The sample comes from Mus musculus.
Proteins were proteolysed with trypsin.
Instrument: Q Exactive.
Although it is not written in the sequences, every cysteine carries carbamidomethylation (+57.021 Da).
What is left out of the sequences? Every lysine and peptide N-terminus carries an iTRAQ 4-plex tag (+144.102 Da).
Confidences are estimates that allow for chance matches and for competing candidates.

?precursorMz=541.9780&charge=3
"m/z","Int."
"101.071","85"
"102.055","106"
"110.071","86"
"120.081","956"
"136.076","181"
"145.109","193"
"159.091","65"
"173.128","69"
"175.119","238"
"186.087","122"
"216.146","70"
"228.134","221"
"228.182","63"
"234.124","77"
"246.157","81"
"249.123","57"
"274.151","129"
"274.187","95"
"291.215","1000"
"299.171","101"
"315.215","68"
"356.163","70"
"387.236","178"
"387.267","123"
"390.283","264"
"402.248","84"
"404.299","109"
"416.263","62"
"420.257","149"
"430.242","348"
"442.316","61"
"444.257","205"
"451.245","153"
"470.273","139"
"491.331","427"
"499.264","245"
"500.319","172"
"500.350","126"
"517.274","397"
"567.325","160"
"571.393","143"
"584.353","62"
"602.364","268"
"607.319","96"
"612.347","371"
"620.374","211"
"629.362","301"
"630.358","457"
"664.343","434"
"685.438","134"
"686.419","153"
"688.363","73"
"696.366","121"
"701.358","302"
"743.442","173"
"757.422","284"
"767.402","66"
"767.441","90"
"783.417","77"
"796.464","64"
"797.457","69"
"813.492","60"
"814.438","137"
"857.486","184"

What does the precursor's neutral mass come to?
1622.912 Da, from (m/z − 1.00728) × 3.

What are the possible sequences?
AVDSLLNFETVK, high

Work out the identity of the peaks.
291.22 = y1, 390.28 = y2, 491.33 = y3, 620.37 = y4, 767.44 = y5, 216.15 = b1, 315.22 = b2, 430.24 = b3, 517.27 = b4, 630.36 = b5, 743.44 = b6, 857.49 = b7, 274.19 = y1-NH3, 602.36 = y4-H2O, 499.26 = b4-H2O, 612.35 = b5-H2O, 402.25 = a3, 228.13 = int LN, 102.06 = immonium E, 120.08 = immonium F, 145.11 = tag ion

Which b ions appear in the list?
b1, b2, b3, b4, b5, b6 and b7.

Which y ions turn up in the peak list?
y1, y2, y3, y4 and y5.

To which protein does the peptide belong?
ATP-binding cassette sub-family B member 6 (Abcb6, Q9DC29), residues 453 to 464.

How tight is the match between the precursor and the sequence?
Theoretical m/z = 541.9780, thus error = -0.1 ppm.